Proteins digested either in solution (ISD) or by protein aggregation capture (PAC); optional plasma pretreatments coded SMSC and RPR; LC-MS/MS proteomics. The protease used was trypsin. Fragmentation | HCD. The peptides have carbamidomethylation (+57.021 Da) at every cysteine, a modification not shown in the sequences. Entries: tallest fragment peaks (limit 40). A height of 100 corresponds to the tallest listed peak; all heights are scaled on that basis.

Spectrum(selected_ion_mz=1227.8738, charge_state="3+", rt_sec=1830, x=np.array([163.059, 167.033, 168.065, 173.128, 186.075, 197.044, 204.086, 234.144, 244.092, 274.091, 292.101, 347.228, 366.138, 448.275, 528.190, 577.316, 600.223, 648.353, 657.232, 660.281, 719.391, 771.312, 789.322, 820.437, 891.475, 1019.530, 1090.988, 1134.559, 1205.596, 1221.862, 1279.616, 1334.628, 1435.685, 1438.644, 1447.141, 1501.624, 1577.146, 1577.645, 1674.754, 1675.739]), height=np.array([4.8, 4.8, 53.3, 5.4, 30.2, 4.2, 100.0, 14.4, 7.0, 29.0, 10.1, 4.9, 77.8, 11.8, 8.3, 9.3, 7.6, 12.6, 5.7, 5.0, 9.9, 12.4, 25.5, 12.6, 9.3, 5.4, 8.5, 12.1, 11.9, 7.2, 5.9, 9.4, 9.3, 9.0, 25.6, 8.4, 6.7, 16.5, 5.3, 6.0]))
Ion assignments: y2+ at 234.144; y3+ at 347.228; y4+ at 448.275; y5+ at 577.316; y6+ at 648.353; y7+ at 719.391; y8+ at 820.437; y9+ at 891.475; y10+ at 1019.530; y11+ at 1134.559; y12+ at 1205.596; y13+ at 1334.628; y14+ at 1435.685; y21++ at 1090.988; y28++ at 1447.141; b6+ at 660.281; b7+ at 789.322; b14+ at 1501.624; b7-H2O+ at 771.312; a2+ at 173.128; precursor-H2O+++ at 1221.862; internal QD at 244.092; internal PENGSD at 600.223
Suggested sequence: SLQDDTEPENGSDISSAENEQTEADQATAAETLSK [0.90]
Mods: none
Formula: C146H233N41O70
Theoretical neutral mass: 3680.5933 Da
Precursor mass error: +1.7 ppm
Cleavages seen: 16 of 34
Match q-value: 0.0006
Precursor neutral mass: 3680.600 Da
Order not fixed by the main ion series: S1-T6, P8-I14, S15-Q21, S34-K35